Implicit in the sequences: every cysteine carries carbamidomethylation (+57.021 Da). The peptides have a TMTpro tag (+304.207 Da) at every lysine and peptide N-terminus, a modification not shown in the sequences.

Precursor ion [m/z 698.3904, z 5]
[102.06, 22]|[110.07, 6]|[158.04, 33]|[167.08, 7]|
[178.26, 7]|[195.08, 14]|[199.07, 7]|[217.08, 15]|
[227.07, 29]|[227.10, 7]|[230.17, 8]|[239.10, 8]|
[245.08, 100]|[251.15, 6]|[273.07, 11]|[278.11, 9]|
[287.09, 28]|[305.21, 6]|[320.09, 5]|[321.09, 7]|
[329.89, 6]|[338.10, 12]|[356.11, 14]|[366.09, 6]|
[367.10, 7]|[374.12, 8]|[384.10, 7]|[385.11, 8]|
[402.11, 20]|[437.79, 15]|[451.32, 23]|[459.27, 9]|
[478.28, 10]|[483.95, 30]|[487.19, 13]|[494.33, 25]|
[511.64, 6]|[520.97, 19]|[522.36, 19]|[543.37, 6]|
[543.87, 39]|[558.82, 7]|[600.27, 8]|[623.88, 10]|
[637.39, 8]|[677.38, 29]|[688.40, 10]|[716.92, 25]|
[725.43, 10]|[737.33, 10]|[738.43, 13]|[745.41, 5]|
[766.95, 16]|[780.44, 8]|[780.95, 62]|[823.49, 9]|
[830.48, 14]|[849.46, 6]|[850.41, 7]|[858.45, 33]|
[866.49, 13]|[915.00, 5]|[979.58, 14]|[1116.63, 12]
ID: HKLVCEGQVLPEMEIHLQTDAK
How sure: confident
Modified residues: only the fixed ones | Calculated monoisotopic mass: 3486.9149 Da | Explained intensity: 52% | Bond coverage: 17 of 21 | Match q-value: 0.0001 | Neutral mass: 3486.916 Da
Fragment ions:
  451.32 y1
  522.36 y2
  637.39 y3
  738.43 y4
  866.49 y5
  979.58 y6
  1116.63 y7
  558.82 y7++
  745.41 y10++
  858.45 y12++
  915.00 y13++
  437.79 b2++
  494.33 b3++
  329.89 b3+++
  543.87 b4++
  623.88 b5++
  688.40 b6++
  459.27 b6+++
  716.92 b7++
  478.28 b7+++
  780.95 b8++
  520.97 b8+++
  830.48 b9++
  849.46 y5-NH3
  199.07 internal TD-H2O
  217.08 internal TD
  227.10 internal PE
  251.15 internal IH
  487.19 internal PEME
  600.27 internal PEMEI
  737.33 internal PEMEIH
  102.06 imm E
  110.07 imm H
  305.21 tag ion

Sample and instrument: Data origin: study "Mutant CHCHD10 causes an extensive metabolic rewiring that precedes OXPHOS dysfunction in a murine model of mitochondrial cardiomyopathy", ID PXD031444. The sample is from Mus musculus. Sample details: material: heart. Proteins were proteolysed with trypsin. The peptide ions were fragmented by HCD; the mass spectrometer was Orbitrap Fusion Lumos.